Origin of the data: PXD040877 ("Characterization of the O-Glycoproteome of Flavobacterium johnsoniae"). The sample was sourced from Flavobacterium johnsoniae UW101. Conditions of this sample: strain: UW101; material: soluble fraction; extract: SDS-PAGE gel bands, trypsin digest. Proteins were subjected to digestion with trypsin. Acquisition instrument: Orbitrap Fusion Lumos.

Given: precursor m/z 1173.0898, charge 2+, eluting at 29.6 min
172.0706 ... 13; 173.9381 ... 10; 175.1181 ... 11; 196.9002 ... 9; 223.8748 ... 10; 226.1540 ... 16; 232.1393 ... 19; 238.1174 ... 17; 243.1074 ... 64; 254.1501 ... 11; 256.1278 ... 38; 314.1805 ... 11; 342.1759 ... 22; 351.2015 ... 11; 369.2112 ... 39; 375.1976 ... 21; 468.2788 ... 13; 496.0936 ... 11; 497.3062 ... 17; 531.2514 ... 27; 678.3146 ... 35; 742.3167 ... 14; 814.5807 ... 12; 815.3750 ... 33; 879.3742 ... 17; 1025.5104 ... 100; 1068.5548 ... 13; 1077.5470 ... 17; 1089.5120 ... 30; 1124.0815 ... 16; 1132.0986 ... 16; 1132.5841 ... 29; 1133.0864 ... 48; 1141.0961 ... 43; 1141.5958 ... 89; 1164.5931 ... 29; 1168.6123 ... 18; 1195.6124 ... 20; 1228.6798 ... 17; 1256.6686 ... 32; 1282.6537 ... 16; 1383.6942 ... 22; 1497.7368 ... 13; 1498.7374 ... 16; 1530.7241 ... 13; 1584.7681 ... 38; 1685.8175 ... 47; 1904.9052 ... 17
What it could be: {"KPGTLVTSNTSGIPIHFM[Oxidation]SEGR": "85%", "another sequence or form": "15%"}
Molecular formula: C101H165N29O33S; Theoretical neutral mass: 2344.1845 Da; Error: -8.3 ppm; Matched intensity: 57%; Bonds covered: 7 of 21; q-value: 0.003; From protein: 3-hydroxyacyl-CoA dehydrogenase, NAD-binding (Fjoh_4753, A5FAL7); Taxon: Flavobacterium johnsoniae; Order not shown by the fragments: K1-P2, G3-L5, V6-I13, P14-I15, F17-E20
Ions assigned:
ion	m/z
y1	175.1181
y2	232.1393
y6	742.3167
y7	879.3742
y9	1089.5120
b2	226.1540
b5	497.3062
b13	1256.6686
y5-CH4SO	531.2514
y6-CH4SO	678.3146
y7-CH4SO	815.3750
y9-CH4SO	1025.5104
y11-CH4SO	1195.6124
y12-CH4SO	1282.6537
y13-CH4SO	1383.6942
y14-CH4SO	1497.7368
y15-CH4SO	1584.7681
y16-CH4SO	1685.8175
b11-H2O	1068.5548
a13	1228.6798
prec-CH4SO++	1141.0961
prec-CH4SO++ isotope	1141.5958
y14-CH4SO isotope	1498.7374